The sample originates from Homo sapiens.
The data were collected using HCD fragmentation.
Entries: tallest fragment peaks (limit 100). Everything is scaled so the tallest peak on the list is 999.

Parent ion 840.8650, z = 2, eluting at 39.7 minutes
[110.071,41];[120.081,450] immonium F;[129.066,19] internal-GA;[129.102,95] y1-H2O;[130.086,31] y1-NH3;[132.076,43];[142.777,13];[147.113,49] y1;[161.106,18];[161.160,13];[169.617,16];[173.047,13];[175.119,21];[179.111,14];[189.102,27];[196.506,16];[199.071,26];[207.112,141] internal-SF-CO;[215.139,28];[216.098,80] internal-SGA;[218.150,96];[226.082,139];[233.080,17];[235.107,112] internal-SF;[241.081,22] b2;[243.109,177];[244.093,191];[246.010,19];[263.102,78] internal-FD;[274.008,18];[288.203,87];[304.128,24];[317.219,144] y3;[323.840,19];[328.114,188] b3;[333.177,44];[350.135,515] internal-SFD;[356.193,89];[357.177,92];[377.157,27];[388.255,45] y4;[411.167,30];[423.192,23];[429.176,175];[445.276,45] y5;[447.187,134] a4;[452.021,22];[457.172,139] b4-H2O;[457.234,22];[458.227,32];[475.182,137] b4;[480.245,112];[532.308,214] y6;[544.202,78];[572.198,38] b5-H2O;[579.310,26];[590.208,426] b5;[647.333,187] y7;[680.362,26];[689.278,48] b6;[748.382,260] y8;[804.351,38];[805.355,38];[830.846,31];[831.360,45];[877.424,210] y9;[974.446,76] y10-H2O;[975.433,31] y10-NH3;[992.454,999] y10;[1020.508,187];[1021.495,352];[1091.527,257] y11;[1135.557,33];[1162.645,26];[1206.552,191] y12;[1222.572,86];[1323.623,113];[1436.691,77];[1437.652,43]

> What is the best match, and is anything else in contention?
[-17.0265]-QESFDVDETDSGAGLK (confidence 99%)

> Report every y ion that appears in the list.
y1, y3, y4, y5, y6, y7, y8, y9, y10, y11 and y12.